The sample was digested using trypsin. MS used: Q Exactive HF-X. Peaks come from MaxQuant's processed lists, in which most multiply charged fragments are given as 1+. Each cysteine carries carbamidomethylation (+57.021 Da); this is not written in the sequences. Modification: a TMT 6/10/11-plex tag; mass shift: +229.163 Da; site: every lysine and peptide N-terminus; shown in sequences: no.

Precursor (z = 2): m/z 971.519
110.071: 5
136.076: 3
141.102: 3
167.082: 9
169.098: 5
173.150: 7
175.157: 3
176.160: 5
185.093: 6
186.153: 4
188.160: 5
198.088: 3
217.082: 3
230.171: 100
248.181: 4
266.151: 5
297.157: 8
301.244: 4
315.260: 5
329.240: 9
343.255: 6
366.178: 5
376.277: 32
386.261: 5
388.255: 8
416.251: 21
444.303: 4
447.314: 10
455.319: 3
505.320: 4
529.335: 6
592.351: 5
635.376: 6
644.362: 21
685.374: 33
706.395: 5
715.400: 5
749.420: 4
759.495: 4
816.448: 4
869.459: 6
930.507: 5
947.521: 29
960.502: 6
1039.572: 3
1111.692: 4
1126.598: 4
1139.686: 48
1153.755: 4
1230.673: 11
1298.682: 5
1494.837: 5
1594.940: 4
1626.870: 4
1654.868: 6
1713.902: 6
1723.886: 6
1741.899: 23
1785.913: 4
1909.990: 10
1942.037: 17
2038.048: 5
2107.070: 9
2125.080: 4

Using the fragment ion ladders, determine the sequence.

Precursor at m/z 971.519 and 2+, hence neutral mass 1941.023 Da.

Start at 19.018 (water plus a proton) and follow the y series from the C-terminus:
y1 376.277: +357.259 = K(+229.16)
y2 505.320: +129.043 = E
y3 592.351: +87.031 = S
y4 706.395: +114.044 = N
y5 869.459: +163.064 = Y
y7 1039.572: +170.113 = a gap that could be A + V, or G + L/I
y8 1126.598: +87.026 = S
y10 1298.682: +172.084 = a gap that could be A + T
How far from the last y ion to MH+? 643.35 = an unassigned stretch

Series: b; read from: N-terminus; start: a proton (1.007):
b1 416.251: +415.244 = W with the terminal +229.16
b2 529.335: +113.084 = L/I
b3 644.362: +115.027 = D
b4 715.400: +71.038 = A
b5 816.448: +101.048 = T
b7 960.502: +144.054 = a gap that could be G + S

Given the precursor mass, the b ion at 960.502 and the y ion at 1039.572 break bonds that are 57.04 apart: G
Given the precursor mass, the b ion at 960.502 and the y ion at 869.459 break bonds that are 113.08 apart: L/I

Peptide matched to the spectrum: WIDATSGIYNSEK, computed mass 1941.025 Da. These steps cannot tell L from I.

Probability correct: 99%
Peak assignments: y1 +K 376.277, y2 +E 505.320, y3 +S 592.351, y4 +N 706.395, y5 +Y 869.459, y7 +GI 1039.572, y8 +S 1126.598, y10 +AT 1298.682, b1 +W 416.251, b2 +I 529.335, b3 +D 644.362, b4 +A 715.400, b5 +T 816.448, b7 +SG 960.502, a1 388.255, precursor 1942.037, imm Y 136.076, cleaved tag 230.171